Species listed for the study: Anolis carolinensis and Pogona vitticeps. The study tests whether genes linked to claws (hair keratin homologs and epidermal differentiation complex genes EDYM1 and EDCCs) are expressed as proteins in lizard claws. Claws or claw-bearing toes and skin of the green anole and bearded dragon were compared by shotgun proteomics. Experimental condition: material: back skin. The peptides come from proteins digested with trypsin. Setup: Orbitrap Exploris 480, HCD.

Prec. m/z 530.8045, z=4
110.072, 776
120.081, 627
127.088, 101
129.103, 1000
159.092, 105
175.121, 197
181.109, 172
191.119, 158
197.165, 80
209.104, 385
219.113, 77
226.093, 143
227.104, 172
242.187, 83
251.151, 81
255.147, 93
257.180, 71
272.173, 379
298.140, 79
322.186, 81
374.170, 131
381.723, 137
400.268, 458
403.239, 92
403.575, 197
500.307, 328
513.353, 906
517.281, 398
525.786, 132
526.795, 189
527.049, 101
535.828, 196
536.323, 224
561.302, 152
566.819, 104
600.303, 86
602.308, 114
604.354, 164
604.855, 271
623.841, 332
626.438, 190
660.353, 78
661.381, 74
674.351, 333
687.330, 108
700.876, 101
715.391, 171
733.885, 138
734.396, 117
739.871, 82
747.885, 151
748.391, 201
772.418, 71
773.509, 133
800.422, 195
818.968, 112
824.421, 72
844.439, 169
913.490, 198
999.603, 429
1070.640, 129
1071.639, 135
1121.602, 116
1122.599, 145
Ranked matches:
* KLNEDSLLHAPEFIIKPR, probability 0.99
Mods: none
Formula: C97H158N26O27
Monoisotopic mass: 2119.1790 Da
Cleavages seen: 13 of 17
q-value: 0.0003
From protein: Myomesin-1 isoform X1 (MYOM1, A0ABM5GB75)
Order not shown by the fragments: K1-L2, N3-D5, P11-E12
Fragment matches: 110.072 H immonium; 120.081 F immonium; 175.121 y1; 181.109 internal-HA-28; 209.104 internal-HA; 227.104 internal-PE; 242.187 b2; 251.151 internal-LH; 255.147 y2-17; 257.180 y4(2+); 272.173 y2; 298.140 internal-APE; 322.186 internal-LHA; 374.170 internal-PEF; 400.268 y3; 403.239 y10(3+); 500.307 y8(2+); 513.353 y4; 525.786 b9(2+); 535.828 y9(2+); 561.302 b10(2+); 600.303 b5; 604.354 y10(2+); 626.438 y5; 674.351 b12(2+); 687.330 b6; 747.885 b13(2+); 748.391 b13(2+)+i; 773.509 y6; 800.422 b7; 999.603 y8; 1070.640 y9; 1071.639 y9+i; 1121.602 b10; 1122.599 b10+i